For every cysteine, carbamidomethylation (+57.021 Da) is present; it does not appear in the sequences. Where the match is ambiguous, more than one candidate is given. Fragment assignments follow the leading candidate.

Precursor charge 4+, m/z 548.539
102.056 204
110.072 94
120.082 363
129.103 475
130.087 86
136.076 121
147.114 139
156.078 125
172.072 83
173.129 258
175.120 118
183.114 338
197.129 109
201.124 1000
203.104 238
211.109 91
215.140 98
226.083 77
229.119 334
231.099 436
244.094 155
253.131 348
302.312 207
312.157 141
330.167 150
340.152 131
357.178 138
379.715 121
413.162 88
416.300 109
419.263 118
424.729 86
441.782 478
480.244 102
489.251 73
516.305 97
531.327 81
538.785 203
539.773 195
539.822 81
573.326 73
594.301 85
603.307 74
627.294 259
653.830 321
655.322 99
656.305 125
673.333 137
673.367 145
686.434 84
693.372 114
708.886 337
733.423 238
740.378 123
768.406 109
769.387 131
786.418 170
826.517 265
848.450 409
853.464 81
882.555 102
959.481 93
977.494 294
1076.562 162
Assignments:
immonium E: 102.056
immonium F: 120.082
y1-18: 129.103
y1-17: 130.087
y1: 147.114
internal-VTE-18: 312.157
internal-VTE: 330.167
y4: 419.263
y9(2+): 424.729
y10-18(2+): 480.244
y10(2+): 489.251
y11(2+): 538.785
y17(3+): 594.301
y12(2+): 603.307
y13(2+): 653.830
b6-18: 655.322
b6-17: 656.305
b6: 673.333
y8: 733.423
b7-18: 768.406
b7-17: 769.387
b7: 786.418
y9: 848.450
y10-18: 959.481
y10: 977.494
y11: 1076.562
Matches: {"QKGPDFLVTEVEN[Deamidated]GGSLGSKK": "almost certain"}
Modified residues: deamidation on N13
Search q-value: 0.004
Stretches of unproven order: Q1-P4, D5-F6, G14-L17, G18-K20

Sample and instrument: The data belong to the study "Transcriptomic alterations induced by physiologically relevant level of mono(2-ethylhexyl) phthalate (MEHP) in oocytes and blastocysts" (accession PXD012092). Biological source: Bos taurus. The study tests whether a physiologically relevant residual level of MEHP (20 nM) during in vitro maturation of bovine oocytes alters the oocytes and the blastocysts derived from them. The oocytes were matured with or without MEHP for 22 h, and a feasibility proteomic comparison was made on pools of 200 mature oocytes per group (control and MEHP). Sample conditions: material: in vitro matured oocytes (pool of 200). The peptides come from proteins digested with trypsin. Measured on Q Exactive.